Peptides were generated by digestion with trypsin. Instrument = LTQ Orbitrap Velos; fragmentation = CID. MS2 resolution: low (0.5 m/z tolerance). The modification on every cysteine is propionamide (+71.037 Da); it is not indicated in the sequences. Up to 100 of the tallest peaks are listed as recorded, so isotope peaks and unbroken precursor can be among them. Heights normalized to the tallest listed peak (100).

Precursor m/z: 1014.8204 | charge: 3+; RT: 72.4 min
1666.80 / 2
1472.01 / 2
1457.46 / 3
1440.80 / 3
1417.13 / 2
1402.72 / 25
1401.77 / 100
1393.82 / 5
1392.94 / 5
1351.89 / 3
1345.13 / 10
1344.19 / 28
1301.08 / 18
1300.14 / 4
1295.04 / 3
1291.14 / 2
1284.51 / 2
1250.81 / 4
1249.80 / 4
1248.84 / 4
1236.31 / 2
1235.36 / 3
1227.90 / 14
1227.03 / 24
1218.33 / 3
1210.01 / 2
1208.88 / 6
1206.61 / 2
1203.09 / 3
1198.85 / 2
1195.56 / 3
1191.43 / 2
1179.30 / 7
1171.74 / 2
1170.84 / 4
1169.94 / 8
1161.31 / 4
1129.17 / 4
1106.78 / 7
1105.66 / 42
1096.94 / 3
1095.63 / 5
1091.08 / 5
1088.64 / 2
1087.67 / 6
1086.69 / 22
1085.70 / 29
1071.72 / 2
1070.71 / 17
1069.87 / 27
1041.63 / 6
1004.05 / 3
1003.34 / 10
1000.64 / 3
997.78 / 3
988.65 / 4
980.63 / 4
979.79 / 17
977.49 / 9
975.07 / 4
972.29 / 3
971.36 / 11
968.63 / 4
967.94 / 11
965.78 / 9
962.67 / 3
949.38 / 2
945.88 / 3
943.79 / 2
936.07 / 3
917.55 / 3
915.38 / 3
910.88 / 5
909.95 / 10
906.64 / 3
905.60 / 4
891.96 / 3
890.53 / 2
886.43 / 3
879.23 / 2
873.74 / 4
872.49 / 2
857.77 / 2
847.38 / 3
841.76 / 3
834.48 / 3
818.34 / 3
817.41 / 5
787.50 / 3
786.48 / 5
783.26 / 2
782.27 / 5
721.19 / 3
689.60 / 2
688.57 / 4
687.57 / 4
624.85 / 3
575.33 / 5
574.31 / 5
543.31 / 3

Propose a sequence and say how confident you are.
IQDSFNEAGFDWAGQKYPAMVLPGMAAK
P(correct): 99%

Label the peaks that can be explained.
y8 (786.48), y8 iso1 (787.50), y17^2 (909.95), y9 (917.55), y18^2 (967.94), y27^3 (977.49), b17^2 (979.79), y10 (988.65), y20^2 (1069.87), y11 (1085.70), y11 iso1 (1086.69), y23^2 (1227.03), y24^2 (1300.14), b15 (1666.80)

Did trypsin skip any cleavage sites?
Missed cleavages: 1; C-terminal to K16.

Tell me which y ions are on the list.
y8, y9, y10, y11, y17, y18, y20, y23, y24 and y27.